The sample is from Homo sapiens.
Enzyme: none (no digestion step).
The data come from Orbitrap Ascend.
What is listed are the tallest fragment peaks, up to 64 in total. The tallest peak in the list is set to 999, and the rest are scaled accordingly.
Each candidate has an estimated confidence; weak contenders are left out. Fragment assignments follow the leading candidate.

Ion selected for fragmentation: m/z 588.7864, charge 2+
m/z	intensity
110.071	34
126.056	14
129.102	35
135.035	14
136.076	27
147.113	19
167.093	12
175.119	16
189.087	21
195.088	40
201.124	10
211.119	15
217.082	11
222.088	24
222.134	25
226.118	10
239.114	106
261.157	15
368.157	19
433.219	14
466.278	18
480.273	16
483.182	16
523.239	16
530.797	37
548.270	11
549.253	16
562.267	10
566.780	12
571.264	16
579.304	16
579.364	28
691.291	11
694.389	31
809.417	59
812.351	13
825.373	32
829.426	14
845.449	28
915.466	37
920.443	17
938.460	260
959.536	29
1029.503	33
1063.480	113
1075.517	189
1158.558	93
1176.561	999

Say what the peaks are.
Imm-H at 110.071, Imm-Y at 136.076, a2 at 211.119, b2 at 239.114, b3 at 368.157, b4 at 483.182, b8(2+) at 523.239, y4 at 579.364, y5 at 694.389, y6 at 809.417, y7-H2O at 920.443, y7 at 938.460, y8 at 1075.517, prec at 1176.561

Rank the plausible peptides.
THEDDKYRL
Assignment confidence: high, 99%

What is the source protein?
Inosine-5'-monophosphate dehydrogenase 2 (IMPDH2, P12268), residues 252 to 260.

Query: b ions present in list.
b2, b3, b4 and b8.

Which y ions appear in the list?
y4, y5, y6, y7 and y8.

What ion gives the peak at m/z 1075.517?
m/z 1075.517 is identified as y8, representing the last 8 residues (HEDDKYRL), charge 1+.